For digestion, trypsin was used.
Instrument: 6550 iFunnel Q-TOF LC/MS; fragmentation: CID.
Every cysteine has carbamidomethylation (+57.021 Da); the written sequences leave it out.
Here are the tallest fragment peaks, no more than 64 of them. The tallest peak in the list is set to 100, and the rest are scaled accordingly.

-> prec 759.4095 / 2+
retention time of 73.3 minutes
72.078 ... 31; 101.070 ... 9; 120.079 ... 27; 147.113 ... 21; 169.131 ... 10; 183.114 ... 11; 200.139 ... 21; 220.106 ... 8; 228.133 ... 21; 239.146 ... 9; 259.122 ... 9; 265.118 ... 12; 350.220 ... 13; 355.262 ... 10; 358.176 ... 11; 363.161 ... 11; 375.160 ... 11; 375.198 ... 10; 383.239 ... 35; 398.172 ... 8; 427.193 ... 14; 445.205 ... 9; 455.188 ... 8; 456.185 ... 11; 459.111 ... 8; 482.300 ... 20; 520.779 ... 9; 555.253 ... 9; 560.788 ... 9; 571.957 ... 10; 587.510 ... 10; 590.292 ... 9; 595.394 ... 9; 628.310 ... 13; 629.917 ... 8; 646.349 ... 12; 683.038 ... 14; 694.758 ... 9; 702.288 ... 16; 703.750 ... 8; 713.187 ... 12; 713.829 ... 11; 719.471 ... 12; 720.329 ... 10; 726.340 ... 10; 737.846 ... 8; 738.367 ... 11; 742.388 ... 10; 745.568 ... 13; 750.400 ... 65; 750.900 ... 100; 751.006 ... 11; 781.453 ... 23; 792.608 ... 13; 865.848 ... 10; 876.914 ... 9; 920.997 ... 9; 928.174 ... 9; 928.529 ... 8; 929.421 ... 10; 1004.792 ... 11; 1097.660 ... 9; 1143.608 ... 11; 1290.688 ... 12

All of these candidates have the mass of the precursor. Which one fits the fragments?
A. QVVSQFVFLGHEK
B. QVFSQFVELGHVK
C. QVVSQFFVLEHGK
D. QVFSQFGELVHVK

The answer is QVFSQFGELVHVK, option D.

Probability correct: 99%
Fragment assignments:
ion	m/z
imm(V)	72.078
a1	101.070
imm(F)	120.079
y1	147.113
a2	200.139
b2	228.133
int. LVH	350.220
b3-17	358.176
b3	375.198
y3	383.239
b4-17	445.205
y4	482.300
b5	590.292
y5	595.394
b11-17^2+	628.310
b6-17	720.329
precursor-18^2+	750.400
precursor-17^2+	750.900
y7	781.453
y8	928.529
y10	1143.608
y11	1290.688